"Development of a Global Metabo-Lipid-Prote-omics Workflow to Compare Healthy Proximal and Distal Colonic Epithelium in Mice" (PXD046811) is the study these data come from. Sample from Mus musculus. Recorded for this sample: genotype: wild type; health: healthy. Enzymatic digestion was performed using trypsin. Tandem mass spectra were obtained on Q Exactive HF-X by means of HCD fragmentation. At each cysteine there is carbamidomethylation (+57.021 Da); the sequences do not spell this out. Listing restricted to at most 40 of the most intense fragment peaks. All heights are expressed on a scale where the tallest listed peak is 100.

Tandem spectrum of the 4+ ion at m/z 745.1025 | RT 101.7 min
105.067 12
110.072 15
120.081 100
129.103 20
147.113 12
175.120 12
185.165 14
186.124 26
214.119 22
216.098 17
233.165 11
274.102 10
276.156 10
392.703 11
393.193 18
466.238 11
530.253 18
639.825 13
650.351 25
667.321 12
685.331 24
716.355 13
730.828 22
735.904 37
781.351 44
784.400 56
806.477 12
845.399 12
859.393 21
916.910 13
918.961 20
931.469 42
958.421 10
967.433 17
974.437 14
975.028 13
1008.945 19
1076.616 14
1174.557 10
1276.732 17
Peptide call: HAELSFVFLTDGVTGNDSLEESVHSMR
ID confidence: highly likely
Other contenders: none in contention
PTMs: none; Calculated mass: 2976.3924 Da; Mass error: -3.8 ppm; Matched intensity: 62%; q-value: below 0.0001; From protein: Collagen alpha-2(VI) chain (Col6a2, Q02788); Residues: 954-980; Organism: Mus musculus; Order taken from the database: H1-F6, G12-V13, G15-D17, S18-L19, S22-V23, S25-M26
Peak annotations:
immonium H	110.07
immonium F	120.08
y1	175.12
internal TDG	274.10
b7 2+	392.70
y3	393.19
b8 2+	466.24
y4	530.25
b6-H2O	667.32
b6	685.33
y6	716.36
y13 2+	730.83
y14 2+	781.35
b7	784.40
y7	845.40
y16 2+	859.39
y17 2+	916.91
b8	931.47
y18-H2O 2+	958.42
y18 2+	967.43
y8	974.44
y10	1174.56